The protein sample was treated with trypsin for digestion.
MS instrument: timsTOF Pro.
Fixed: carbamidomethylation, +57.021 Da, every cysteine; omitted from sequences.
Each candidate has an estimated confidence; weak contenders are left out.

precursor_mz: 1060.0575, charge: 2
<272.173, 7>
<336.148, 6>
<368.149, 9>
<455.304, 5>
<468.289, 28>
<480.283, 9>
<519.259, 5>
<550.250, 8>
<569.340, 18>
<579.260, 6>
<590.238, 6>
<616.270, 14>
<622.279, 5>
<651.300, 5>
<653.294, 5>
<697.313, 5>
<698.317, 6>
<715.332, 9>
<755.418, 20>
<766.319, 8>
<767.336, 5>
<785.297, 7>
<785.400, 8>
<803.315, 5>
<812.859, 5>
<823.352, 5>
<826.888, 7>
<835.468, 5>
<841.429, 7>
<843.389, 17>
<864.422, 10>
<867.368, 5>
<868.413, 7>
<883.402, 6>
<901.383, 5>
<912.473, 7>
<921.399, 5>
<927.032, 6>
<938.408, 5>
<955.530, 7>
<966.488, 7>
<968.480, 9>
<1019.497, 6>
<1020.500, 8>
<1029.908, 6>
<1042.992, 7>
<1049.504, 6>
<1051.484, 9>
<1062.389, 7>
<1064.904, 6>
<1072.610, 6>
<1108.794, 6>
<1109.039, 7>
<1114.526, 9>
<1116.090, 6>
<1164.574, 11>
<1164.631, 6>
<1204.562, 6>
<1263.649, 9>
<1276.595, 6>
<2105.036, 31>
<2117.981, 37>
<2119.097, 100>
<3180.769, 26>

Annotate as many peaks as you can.
272.173 y2
468.289 y4
550.250 b5
569.340 y5
651.300 b6
755.418 y6
766.319 b7
867.368 b8
938.408 b9
955.530 y8
1051.484 b10
1164.574 b11
1263.649 b12
2119.097 precursor

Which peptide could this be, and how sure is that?
FSTDVTDTAIIVTWTPVPR
Posterior probability: 99%